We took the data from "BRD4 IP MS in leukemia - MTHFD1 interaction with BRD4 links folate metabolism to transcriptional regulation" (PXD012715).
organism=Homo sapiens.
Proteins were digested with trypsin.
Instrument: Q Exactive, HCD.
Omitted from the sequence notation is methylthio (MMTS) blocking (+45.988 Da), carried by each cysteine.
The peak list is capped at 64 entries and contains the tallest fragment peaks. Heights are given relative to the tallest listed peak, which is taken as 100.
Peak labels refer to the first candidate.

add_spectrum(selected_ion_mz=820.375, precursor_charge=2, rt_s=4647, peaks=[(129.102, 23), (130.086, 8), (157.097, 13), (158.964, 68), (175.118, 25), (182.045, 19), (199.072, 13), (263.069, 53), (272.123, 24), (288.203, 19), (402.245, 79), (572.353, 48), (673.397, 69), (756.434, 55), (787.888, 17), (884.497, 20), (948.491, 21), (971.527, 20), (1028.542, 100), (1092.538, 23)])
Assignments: 175.12 (y1 +R) | 288.20 (y2 +L) | 402.25 (y3 +N) | 572.35 (y5 +GI) | 673.40 (y6 +T) | 948.49 (y8 +QM[+15.9949]) | 1092.54 (y10 +GS) | 157.10 (b2 +GV) | 272.12 (b3 +D) | 756.43 (y7-CH4SO) | 884.50 (y8-CH4SO) | 971.53 (y9-CH4SO) | 1028.54 (y10-CH4SO) | 129.10 (a2) | 263.07 (DM[+15.9949] internal)
Hits:
  GVDM[+15.9949]EGSQM[+15.9949]TGINLR (99%)
Modifications: oxidation on M4 and oxidation on M9; Molecular formula: C64H110N20O26S2; Theoretical neutral mass: 1638.7342 Da; Explained intensity: 83%; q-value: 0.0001; Measured neutral mass: 1638.735 Da; Order taken from the database: G1-V2, M4-E5, G6-S7, Q8-M9, G11-I12